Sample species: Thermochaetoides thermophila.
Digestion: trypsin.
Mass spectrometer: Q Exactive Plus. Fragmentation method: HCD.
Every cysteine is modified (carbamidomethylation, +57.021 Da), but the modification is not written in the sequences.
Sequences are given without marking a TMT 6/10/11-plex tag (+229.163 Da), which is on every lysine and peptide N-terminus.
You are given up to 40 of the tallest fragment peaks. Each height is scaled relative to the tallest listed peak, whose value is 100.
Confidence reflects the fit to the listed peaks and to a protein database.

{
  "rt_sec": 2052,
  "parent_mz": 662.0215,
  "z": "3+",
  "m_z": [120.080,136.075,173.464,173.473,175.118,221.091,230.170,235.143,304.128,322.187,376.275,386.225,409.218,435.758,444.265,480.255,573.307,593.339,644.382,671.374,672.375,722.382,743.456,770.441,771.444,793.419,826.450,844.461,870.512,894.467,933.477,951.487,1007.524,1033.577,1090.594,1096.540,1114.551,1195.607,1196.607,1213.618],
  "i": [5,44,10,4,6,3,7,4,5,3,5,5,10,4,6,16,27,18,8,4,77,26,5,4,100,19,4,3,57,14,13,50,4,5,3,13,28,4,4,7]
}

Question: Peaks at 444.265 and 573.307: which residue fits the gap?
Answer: That is a gap of 129.042, so it matches glutamate (E) (residue mass 129.043).

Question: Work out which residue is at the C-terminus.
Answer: R (arginine).

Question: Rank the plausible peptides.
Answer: VDEVVVYGTAELASFR, confident, 99%

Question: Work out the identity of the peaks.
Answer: 120.08 [Imm-F], 136.08 [Imm-Y], 175.12 [y1+], 221.09 [internal YG], 230.17 [whole tag], 322.19 [y2+], 409.22 [y3+], 444.27 [b2+], 480.26 [y4+], 573.31 [b3+], 593.34 [y5+], 644.38 [a4+], 672.38 [b4+], 722.38 [y6+], 771.44 [b5+], 793.42 [y7+], 870.51 [b6+], 894.47 [y8+], 933.48 [y9-H2O+], 951.49 [y9+], 1033.58 [b7+], 1090.59 [b8+], 1096.54 [y10-H2O+], 1114.55 [y10+], 1195.61 [y11-H2O+], 1196.61 [y11-H2O+ M+1], 1213.62 [y11+]

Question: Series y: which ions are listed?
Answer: y1, y2, y3, y4, y5, y6, y7, y8, y9, y10 and y11.

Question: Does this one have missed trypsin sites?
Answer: No, none.

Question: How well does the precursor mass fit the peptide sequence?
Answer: Calculated m/z: 662.0245; error: -4.5 ppm.

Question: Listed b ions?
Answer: b2, b3, b4, b5, b6, b7 and b8.